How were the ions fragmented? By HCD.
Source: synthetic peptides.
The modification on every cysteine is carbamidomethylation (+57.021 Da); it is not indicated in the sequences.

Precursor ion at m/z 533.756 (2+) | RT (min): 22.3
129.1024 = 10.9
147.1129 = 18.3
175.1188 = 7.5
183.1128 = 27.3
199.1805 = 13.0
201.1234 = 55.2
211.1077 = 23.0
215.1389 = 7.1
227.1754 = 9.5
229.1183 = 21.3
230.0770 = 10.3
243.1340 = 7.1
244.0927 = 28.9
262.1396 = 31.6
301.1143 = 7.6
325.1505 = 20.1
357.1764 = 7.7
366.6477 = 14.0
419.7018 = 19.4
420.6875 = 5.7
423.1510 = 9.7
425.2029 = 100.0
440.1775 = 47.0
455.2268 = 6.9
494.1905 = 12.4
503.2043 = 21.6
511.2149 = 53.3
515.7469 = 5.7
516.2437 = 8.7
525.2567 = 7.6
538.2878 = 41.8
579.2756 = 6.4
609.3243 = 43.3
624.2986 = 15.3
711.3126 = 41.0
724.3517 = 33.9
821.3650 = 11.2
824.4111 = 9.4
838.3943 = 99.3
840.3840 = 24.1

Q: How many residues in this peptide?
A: Peptide length = 9 residues.

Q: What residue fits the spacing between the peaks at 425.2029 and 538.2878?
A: The difference is 113.0849, which corresponds to leucine or isoleucine (L/I), residue mass 113.0841.

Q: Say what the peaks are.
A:
  147.1129 y1+
  262.1396 y2+
  425.2029 y3+
  538.2878 y4+
  609.3243 y5+
  724.3517 y6+
  838.3943 y7+
  419.7018 y7++
  229.1183 b2+
  129.1024 y1-H2O+
  821.3650 y7-NH3+
  211.1077 b2-H2O+
  325.1505 b3-H2O+
  440.1775 b4-H2O+
  511.2149 b5-H2O+
  624.2986 b6-H2O+
  201.1234 a2+
  230.0770 internal-ND
  301.1143 internal-NDA

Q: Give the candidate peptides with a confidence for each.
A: EVNDAIYDK
Confidence: near certain
Close rivals: -

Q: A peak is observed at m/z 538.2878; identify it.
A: m/z 538.2878 is identified as y4+, representing the last 4 residues (IYDK), charge 1+.

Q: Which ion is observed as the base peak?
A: Ion: y3+. m/z: 425.2029. Corresponds to the last 3 residues (YDK), charge 1+.

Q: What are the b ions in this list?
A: b2.

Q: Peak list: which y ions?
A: y1, y2, y3, y4, y5, y6 and y7.